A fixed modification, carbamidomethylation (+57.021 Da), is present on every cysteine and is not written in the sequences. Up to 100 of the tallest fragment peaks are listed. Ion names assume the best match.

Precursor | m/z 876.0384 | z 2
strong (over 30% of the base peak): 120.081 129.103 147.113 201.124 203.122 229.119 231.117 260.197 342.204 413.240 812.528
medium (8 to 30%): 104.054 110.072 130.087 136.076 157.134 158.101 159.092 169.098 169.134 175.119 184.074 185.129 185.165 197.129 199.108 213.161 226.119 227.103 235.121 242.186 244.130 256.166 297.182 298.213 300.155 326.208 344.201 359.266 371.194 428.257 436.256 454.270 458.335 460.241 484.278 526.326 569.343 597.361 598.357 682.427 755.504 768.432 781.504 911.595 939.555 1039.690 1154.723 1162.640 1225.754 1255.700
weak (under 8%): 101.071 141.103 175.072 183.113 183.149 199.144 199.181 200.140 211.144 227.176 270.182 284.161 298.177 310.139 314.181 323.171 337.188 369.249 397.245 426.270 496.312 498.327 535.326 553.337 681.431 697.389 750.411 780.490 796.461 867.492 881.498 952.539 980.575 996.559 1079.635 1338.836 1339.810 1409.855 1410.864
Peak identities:
- y(1) +K, 147.113
- y(2) +L, 260.197
- y(3) +V, 359.266
- y(4) +V, 458.335
- y(7) +PSI, 755.504
- y(8) +G, 812.528
- y(9) +V, 911.595
- y(10) +K, 1039.690
- y(11) +D, 1154.723
- y(12) +A, 1225.754
- y(13) +L, 1338.836
- b(2) +DL, 229.119
- b(3) +L, 342.204
- b(4) +A, 413.240
- b(5) +L, 526.326
- b(6) +A, 597.361
- b(9) +DKV, 939.555
- y(1)-18, 129.103
- y(1)-17, 130.087
- y(2)-18, 242.186
- y(11)-17^2, 569.343
- b(12)-18, 1162.640
- a(2), 201.124
- a(5), 498.327
- int. LA-28, 157.134
- int. LA, 185.129
- int. IV-28, 185.165
- int. VV, 199.144
- int. LL-28, 199.181
- int. IV, 213.161
- int. LL, 227.176
- int. DK, 244.130
- int. ALA, 256.166
- int. PSI, 298.177
- int. LLA, 298.213
- int. LAD, 300.155
- int. LALA, 369.249
- int. ALAD, 371.194
- int. PSIV, 397.245
- int. PSIVV, 496.312
Top candidate: DLLALADKVGPSIVVLK (confidence 99%)
Modifications: none; Backbone bonds with an ion: 13 of 16; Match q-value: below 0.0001; Protein: Orotidine 5'-phosphate decarboxylase (pyr-4, P05035); Residues whose order the peaks leave open: D1-L2, P11-I13

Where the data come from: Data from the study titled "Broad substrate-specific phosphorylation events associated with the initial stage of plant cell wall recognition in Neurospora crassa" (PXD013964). The sample is from Neurospora crassa. Sample conditions: strain: FGSC 2489; genotype: wild type; medium: Vogel's salts, pre-grown on 2% sucrose; treatment: D-galacturonic acid + L-rhamnose; dose: 1 mM each; time: 2 minute. Digestion enzyme: trypsin. Recorded on Q Exactive.